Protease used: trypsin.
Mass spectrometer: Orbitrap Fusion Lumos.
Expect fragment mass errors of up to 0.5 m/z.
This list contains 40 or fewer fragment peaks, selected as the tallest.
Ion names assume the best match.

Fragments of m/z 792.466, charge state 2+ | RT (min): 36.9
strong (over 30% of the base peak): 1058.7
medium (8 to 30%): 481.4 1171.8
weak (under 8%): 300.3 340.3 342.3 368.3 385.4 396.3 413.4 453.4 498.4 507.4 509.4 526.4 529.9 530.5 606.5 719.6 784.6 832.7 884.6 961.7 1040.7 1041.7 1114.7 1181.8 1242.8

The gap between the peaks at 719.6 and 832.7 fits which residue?
Gap 113.1: leucine or isoleucine (L/I), residue mass 113.1.

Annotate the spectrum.
- 507.4: y4
- 606.5: y5
- 719.6: y6
- 832.7: y7
- 481.4: y8++
- 1058.7: y9
- 1171.8: y10
- 1242.8: y11
- 413.4: b5
- 526.4: b6
- 1040.7: y9-H2O
- 1041.7: y9-NH3
- 396.3: b5-NH3
- 509.4: b6-NH3
- 385.4: a5
- 498.4: a6

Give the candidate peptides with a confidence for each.
LGGNALPELIVFGKR - confident, 99%

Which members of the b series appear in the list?
b5 and b6.

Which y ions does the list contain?
y4, y5, y6, y7, y8, y9, y10 and y11.

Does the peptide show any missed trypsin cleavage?
n = 1; after K14.

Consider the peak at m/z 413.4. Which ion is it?
You are looking at b5 at m/z 413.4, which corresponds to the first 5 residues (LGGNA), charge 1+.